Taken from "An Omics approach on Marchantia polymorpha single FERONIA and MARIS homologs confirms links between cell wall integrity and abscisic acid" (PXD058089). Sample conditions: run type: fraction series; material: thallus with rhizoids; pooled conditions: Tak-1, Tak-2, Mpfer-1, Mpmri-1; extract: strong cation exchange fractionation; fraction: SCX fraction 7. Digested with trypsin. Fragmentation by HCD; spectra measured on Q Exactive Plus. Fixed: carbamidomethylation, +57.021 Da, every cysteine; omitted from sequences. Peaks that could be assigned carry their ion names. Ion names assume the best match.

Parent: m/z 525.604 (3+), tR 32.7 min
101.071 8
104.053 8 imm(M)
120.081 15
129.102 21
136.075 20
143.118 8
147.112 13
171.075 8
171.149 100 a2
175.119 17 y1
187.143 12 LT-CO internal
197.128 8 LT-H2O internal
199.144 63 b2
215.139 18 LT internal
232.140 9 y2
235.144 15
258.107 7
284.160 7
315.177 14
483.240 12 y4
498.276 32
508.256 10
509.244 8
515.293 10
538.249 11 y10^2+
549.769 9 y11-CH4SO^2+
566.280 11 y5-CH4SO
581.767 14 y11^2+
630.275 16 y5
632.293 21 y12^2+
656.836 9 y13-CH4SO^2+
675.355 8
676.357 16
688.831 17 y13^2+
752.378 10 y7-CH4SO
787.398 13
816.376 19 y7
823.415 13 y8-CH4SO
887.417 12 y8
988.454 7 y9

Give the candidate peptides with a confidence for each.
VVLTSSTASVM[Oxidation]HNGR
Reliability: confident

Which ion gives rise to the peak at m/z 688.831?
Ion y13^2+ is the peak at m/z 688.831: the last 13 residues (LTSSTASVMHNGR), charge 2+.

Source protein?
NAD-dependent epimerase/dehydratase domain-containing protein (AXG93_4846s1220, A0A176VD60), residues 176 to 190 (other genes whose proteins hold it: 1).